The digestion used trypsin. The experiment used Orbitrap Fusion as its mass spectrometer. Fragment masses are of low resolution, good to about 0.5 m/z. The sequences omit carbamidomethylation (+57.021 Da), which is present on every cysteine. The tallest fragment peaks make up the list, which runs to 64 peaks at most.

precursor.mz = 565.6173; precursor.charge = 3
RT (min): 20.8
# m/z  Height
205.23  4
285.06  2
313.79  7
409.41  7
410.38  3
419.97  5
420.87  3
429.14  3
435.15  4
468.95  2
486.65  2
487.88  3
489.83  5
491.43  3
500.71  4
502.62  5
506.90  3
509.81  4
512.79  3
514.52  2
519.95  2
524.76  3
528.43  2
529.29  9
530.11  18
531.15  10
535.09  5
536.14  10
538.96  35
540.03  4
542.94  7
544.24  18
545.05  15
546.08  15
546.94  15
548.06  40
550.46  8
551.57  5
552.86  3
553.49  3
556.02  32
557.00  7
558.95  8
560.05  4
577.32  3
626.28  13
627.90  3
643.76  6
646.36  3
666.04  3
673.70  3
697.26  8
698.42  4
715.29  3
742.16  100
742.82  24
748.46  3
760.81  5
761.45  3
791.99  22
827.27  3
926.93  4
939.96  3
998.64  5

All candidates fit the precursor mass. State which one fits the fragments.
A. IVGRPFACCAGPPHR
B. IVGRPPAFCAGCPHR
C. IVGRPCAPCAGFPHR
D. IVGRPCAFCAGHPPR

Choose B, IVGRPPAFCAGCPHR.

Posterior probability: 0.99
Explained peaks:
626.28,y5+
697.26,y6+
429.14,y7++
742.16,y13++
998.64,b9+
698.42,y6+ M+1